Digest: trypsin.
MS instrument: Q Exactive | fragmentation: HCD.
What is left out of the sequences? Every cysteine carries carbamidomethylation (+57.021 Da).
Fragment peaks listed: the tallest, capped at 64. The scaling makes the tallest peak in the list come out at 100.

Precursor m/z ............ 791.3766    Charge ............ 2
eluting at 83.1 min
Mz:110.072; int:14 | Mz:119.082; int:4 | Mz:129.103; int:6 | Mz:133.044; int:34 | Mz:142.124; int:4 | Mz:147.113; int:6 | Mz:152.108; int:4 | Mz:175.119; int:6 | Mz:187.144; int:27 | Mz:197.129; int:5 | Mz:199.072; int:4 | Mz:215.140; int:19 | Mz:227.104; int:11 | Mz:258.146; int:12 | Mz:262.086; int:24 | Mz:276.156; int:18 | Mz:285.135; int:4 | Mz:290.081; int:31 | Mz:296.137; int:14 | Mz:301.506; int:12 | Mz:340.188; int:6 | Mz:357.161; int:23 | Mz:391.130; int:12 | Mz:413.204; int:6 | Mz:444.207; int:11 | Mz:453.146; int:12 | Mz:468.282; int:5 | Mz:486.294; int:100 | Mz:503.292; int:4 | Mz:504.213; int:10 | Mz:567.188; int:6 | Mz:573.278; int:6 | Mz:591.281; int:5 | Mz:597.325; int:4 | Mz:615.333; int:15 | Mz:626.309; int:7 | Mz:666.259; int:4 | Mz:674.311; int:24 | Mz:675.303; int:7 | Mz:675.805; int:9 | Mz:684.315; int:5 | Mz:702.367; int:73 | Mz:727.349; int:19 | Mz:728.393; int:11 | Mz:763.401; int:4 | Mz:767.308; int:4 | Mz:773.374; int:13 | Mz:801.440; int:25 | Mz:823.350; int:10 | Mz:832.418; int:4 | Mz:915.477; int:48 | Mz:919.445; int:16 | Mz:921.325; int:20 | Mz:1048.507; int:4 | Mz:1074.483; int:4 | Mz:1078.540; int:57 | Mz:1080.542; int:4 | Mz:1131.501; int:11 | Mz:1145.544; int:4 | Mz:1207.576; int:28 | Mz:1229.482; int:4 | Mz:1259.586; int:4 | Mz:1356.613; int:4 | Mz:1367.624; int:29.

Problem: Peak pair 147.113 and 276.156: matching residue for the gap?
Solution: Gap of 129.043 observed, consistent with residue mass 129.043 for glutamate (E).

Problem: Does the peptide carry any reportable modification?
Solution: No, nothing to report.

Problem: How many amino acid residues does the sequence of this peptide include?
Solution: 13 residues long.

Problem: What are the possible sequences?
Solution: LTCEYNVSEPIEK
Match probability: 99%

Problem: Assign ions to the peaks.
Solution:
y1-H2O: 129.103
imm(C(cam)): 133.044
y1: 147.113
a2: 187.144
b2-H2O: 197.129
b2: 215.140
internal EP: 227.104
y2-H2O: 258.146
internal TC: 262.086
y2: 276.156
internal CE: 290.081
internal EPI: 340.188
b3-H2O: 357.161
internal TCE: 391.130
internal VSEP: 413.204
internal CEY: 453.146
y4-H2O: 468.282
y4: 486.294
b4: 504.213
internal CEYN: 567.188
y5-H2O: 597.325
y5: 615.333
y11-H2O++: 675.303
y11-NH3++: 675.805
y11++: 684.315
y6: 702.367
y7: 801.440
y8: 915.477
y9: 1078.540
y10: 1207.576
y11: 1367.624